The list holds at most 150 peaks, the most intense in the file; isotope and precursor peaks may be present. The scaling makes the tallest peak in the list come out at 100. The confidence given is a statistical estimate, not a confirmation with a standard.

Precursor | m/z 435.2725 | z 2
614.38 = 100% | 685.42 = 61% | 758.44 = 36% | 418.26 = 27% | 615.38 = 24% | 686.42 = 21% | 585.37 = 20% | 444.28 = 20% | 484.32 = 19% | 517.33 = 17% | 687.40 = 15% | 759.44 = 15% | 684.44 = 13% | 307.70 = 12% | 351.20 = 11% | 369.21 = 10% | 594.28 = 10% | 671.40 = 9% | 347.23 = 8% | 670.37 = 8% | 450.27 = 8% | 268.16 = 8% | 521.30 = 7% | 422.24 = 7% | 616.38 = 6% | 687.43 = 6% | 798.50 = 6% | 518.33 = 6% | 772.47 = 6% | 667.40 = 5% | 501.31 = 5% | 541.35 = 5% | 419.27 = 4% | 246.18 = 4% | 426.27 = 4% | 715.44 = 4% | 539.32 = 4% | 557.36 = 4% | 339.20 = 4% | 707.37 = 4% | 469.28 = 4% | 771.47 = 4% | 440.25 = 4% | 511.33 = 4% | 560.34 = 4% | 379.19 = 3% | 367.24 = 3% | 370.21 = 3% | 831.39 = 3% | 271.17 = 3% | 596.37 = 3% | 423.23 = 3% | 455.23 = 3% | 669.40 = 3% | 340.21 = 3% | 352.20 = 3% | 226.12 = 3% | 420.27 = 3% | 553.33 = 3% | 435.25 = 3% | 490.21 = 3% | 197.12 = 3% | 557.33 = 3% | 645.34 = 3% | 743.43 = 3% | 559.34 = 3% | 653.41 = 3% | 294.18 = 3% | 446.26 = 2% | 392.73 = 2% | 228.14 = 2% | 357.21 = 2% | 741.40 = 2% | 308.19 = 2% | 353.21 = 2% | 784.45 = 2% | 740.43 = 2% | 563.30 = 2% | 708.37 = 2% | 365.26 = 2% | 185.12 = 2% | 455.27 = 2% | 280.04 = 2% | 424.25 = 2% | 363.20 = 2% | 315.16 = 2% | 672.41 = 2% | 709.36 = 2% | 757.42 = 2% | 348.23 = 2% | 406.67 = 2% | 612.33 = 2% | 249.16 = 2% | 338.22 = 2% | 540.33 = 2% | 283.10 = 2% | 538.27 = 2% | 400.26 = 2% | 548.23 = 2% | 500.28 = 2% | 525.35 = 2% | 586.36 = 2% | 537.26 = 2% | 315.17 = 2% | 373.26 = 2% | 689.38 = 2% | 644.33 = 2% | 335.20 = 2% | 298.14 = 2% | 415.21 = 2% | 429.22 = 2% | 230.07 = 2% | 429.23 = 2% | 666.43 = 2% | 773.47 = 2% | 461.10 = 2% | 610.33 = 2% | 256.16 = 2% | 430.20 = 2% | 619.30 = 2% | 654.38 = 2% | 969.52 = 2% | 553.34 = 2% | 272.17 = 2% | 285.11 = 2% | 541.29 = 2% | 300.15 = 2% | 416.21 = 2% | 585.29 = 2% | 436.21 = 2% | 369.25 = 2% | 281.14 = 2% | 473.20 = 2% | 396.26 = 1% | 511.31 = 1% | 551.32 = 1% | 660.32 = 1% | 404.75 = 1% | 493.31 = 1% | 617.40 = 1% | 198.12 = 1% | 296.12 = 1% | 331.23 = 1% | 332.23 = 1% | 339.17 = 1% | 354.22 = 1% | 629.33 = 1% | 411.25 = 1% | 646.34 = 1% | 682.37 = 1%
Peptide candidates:
1. ALAPVATVK | 99%
Chemical formula: C40H72N10O11; Mass error: -8.9 ppm; Backbone bonds with an ion: 7 of 8; Species: Homo sapiens; Residues whose order the peaks leave open: V8-K9
Ion assignments:
m/z 246.18: y2+ +VK
m/z 347.23: y3+ +T
m/z 418.26: y4+ +A
m/z 517.33: y5+ +V
m/z 614.38: y6+ +P
m/z 307.70: y6++
m/z 685.42: y7+ +A
m/z 798.50: y8+ +L
m/z 185.12: b2+ +AL
m/z 256.16: b3+ +A
m/z 353.21: b4+ +P
m/z 400.26: y4-H2O+
m/z 596.37: y6-H2O+
m/z 667.40: y7-H2O+
m/z 426.27: precursor-H2O++
m/z 268.16: internal APV
m/z 339.20: internal APVA
m/z 369.21: internal PVAT
m/z 308.19: y6++ M+1
m/z 348.23: y3+ M+1
m/z 370.21: internal PVAT M+1
m/z 419.27: y4+ M+1
m/z 518.33: y5+ M+1
m/z 615.38: y6+ M+1
m/z 616.38: y6+ M+2
m/z 686.42: y7+ M+1
m/z 687.43: y7+ M+2

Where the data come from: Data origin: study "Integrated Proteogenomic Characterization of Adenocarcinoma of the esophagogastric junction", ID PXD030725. The sample was sourced from Homo sapiens. Protease: trypsin. Data were collected on autoflex.